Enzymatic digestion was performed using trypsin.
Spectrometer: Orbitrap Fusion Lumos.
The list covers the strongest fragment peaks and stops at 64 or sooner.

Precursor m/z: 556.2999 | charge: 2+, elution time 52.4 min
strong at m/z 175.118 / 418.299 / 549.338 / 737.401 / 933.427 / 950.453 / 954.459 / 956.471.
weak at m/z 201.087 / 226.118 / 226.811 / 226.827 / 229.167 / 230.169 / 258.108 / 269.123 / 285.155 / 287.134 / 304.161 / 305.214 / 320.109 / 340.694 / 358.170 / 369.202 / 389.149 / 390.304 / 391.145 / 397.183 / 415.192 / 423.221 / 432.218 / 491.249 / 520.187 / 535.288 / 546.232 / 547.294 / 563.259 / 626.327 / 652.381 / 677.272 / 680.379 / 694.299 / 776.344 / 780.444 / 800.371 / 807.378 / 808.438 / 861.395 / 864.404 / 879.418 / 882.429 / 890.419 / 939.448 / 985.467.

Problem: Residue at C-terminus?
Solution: Arginine, i.e. R.

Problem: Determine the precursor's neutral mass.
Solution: A neutral mass of 1110.585 Da follows from (m/z − 1.00728) × 2.

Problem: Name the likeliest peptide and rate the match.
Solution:
- [TMTpro]-IMMGAER | high

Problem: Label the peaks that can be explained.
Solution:
175.118	y1
304.161	y2
432.218	y4
563.259	y5
694.299	y6
418.299	b1
549.338	b2
680.379	b3
737.401	b4
808.438	b5
287.134	y2-NH3
358.170	y3-NH3
415.192	y4-NH3
546.232	y5-NH3
677.272	y6-NH3
390.304	a1
652.381	a3
780.444	a5
547.294	precursor-H2O²⁺
258.108	GAE internal
320.109	MMG internal
389.149	MGAE internal
391.145	MMGA internal
305.214	intact tag

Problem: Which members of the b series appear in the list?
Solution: b1, b2, b3, b4 and b5.

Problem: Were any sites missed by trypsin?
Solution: Zero missed sites.